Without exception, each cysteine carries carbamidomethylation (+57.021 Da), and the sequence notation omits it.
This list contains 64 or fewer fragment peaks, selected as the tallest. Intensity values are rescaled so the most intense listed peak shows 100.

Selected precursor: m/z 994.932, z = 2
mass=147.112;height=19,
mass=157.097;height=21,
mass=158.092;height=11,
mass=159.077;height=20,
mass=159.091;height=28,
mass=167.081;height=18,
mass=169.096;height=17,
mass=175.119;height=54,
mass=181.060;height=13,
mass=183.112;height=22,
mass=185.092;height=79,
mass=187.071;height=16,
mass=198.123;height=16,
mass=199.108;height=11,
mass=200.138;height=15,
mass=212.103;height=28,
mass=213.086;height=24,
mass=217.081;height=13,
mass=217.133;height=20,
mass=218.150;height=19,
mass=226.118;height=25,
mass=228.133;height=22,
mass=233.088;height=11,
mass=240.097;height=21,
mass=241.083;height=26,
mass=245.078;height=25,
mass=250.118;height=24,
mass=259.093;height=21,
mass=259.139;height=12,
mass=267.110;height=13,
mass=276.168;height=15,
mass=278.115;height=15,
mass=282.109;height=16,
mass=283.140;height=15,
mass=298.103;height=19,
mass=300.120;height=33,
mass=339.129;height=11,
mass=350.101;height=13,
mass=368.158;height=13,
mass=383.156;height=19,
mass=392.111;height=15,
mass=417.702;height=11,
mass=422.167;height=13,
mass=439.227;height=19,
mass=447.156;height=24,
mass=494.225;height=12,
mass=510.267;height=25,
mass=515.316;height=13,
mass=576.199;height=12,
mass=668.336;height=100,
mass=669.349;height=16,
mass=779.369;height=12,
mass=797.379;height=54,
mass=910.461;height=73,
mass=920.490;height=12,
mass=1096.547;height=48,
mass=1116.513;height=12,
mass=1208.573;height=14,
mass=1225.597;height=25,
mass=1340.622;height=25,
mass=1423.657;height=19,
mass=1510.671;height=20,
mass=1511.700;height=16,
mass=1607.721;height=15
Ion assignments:
  175.119 y1 +R
  276.168 y2 +T
  439.227 y3 +Y
  510.267 y4 +A
  668.336 y6 +GT
  797.379 y7 +E
  910.461 y8 +L
  1096.547 y9 +W
  1225.597 y10 +E
  1340.622 y11 +D
  158.092 y1-NH3
  259.139 y2-NH3
  779.369 y7-H2O
  1208.573 y10-NH3
  1423.657 y12-CH4SO
  185.092 b2-H2O
  300.120 b3-H2O
  159.077 internal GT
  187.071 internal EG
  213.086 internal DP
  217.081 internal TD
  245.078 internal DE
  350.101 internal SM(+15.99)D
  392.111 internal M(+15.99)DE
  447.156 internal DPSM(+15.99)
  576.199 internal PSM(+15.99)DE
  159.091 imm(W)
Leading candidate: TTDPSM(+15.99)DEWLEGTAYTR
Posterior probability: 99%
PTMs: oxidation on M6
Cleavages seen: 10 of 16
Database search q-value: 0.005
Stretches of unproven order: T1-M6, G12-T13

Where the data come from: Cleaved with trypsin. Fragmentation used: HCD.